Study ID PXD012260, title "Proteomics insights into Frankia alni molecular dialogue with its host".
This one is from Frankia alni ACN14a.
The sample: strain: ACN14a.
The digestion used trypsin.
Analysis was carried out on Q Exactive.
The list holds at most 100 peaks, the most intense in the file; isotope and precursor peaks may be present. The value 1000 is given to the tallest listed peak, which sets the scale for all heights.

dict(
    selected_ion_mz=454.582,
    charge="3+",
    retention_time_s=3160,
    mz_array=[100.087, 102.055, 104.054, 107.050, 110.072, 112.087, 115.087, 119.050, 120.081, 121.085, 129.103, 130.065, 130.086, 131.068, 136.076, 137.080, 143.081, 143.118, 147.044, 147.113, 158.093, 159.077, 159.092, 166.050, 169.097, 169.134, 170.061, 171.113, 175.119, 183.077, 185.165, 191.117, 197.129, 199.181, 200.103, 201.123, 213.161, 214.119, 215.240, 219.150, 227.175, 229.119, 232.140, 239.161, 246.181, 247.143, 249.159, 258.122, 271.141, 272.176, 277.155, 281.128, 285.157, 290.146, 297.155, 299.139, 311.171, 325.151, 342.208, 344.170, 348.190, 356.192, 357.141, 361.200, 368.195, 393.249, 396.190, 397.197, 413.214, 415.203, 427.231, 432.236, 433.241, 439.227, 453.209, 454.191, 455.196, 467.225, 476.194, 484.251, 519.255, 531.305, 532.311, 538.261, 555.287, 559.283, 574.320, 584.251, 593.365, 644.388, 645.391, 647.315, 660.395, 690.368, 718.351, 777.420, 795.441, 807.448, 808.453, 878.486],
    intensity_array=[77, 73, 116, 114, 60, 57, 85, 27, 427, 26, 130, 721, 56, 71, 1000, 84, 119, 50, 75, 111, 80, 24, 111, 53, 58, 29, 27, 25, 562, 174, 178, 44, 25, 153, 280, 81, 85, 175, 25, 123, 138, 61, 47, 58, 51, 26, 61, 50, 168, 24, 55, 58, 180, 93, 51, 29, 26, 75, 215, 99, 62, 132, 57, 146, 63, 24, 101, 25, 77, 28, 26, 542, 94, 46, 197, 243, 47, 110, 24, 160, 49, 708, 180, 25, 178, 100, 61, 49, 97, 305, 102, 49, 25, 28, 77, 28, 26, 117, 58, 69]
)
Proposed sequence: AQAAAAAYLVAWR (confidence 99%)
Matched intensity: 58%
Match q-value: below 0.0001
Protein match: Penicillin-binding protein transpeptidase domain-containing protein (FRAAL5852, Q0RDI5)
Position in protein: 28-40
Species: Frankia alni
Order not fixed by the main ion series: A1-Q2
What each peak is: 112.09 [imm R-NH3], 115.09 [internal AA-CO], 136.08 [imm Y], 137.08 [imm Y 13C], 143.08 [internal AA], 143.12 [internal VA-CO], 158.09 [y1-NH3+], 159.09 [imm W], 171.11 [internal VA], 175.12 [y1+], 183.08 [b2-NH3+], 185.17 [internal LV-CO], 200.10 [b2+], 213.16 [internal LV], 214.12 [internal AAA], 249.16 [internal YL-CO], 258.12 [internal AW], 271.14 [b3+], 277.16 [internal YL], 285.16 [internal AAAA], 325.15 [b4-NH3+], 344.17 [y2-NH3+], 348.19 [internal AYL], 361.20 [y2+], 396.19 [b5-NH3+], 397.20 [b5-NH3+ 13C], 413.21 [b5+], 415.20 [y3-NH3+], 432.24 [y3+], 433.24 [y3+ 13C], 467.23 [b6-NH3+], 484.25 [b6+], 531.31 [y4+], 532.31 [y4+ 13C], 538.26 [b7-NH3+], 555.29 [b7+], 644.39 [y5+], 645.39 [y5+ 13C], 718.35 [b8+], 807.45 [y6+], 808.45 [y6+ 13C], 878.49 [y7+]